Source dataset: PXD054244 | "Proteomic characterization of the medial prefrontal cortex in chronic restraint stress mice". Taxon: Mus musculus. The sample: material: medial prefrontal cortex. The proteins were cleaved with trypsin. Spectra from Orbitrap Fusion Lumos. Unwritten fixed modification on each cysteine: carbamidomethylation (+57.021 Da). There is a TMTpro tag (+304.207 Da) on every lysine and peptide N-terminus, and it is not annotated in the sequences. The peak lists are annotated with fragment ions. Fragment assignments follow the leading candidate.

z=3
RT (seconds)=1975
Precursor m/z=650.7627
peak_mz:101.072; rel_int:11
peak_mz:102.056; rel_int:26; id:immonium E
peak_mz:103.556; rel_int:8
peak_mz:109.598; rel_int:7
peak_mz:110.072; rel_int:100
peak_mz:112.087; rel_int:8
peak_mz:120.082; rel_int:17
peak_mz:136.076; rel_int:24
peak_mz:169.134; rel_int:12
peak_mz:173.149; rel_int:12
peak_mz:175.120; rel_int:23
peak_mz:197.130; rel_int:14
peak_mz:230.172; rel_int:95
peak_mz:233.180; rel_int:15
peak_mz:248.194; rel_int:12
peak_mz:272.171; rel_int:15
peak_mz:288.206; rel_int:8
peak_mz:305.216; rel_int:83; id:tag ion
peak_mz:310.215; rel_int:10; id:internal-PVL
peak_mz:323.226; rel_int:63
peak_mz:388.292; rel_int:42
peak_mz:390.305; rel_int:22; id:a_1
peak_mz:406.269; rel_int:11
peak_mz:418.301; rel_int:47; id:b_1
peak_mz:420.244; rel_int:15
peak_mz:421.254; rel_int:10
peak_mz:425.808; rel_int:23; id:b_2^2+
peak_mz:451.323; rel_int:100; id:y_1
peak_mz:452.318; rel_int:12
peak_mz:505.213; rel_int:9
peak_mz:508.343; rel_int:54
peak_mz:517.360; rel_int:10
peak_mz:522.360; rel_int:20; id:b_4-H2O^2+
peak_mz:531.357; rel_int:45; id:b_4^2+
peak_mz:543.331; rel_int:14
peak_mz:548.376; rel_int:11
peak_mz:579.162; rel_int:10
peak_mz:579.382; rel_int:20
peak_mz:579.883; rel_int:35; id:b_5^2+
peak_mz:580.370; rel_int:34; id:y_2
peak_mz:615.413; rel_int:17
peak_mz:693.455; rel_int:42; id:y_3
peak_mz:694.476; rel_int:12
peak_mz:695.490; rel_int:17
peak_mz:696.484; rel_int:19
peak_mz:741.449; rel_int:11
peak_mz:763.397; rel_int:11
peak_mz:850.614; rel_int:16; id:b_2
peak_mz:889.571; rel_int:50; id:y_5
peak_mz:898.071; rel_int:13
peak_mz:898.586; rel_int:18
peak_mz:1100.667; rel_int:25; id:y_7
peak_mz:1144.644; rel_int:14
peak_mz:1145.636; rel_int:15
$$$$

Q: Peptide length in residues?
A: Residue count: 9.

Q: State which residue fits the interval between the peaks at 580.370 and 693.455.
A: The gap amounts to 113.085; the matching residue is leucine or isoleucine (L/I) at residue mass 113.084.

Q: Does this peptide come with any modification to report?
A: No modifications to list.

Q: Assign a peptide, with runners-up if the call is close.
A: IKPNPVLEK
Reliability: 99%

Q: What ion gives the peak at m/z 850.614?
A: You are looking at b_2 at m/z 850.614, which corresponds to the first 2 residues (IK), charge 1+.

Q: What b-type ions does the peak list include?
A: b1, b2, b4 and b5.

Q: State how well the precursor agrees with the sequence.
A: Expected m/z 650.7571; deviation +8.6 ppm.